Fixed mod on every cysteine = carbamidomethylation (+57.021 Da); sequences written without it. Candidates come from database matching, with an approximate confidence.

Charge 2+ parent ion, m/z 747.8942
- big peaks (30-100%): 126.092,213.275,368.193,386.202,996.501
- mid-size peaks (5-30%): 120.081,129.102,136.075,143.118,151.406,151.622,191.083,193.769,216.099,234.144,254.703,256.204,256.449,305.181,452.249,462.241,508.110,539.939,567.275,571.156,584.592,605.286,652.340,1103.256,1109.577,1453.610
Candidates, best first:
- NTK[Acetyl]ISTQLDFASK 99%
Modified residues: acetylation on K3
Elemental formula: C65H107N17O23
Monoisotopic mass: 1493.7726 Da
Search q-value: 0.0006
From protein: Nucleoprotein TPR (TPR, P12270)
Residues: 711-723
Protein's organism: Homo sapiens
Observed mass: 1493.774 Da
Cleavage: one end was not made by the enzyme
Order taken from the database: N1-T2, S5-L8, S12-K13
Annotated peaks: imm. F = 120.081; imm. K(ac)-17 = 126.092; y1-18 = 129.102; imm. K(ac) = 143.118; b2 = 216.099; y2 = 234.144; y3 = 305.181; b3-18 = 368.193; b3 = 386.202; y4 = 452.249; y5 = 567.275; y9 = 996.501; y10 = 1109.577

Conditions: Material from Homo sapiens was analysed. Protein digestion was performed with trypsin. Recorded on Q Exactive HF.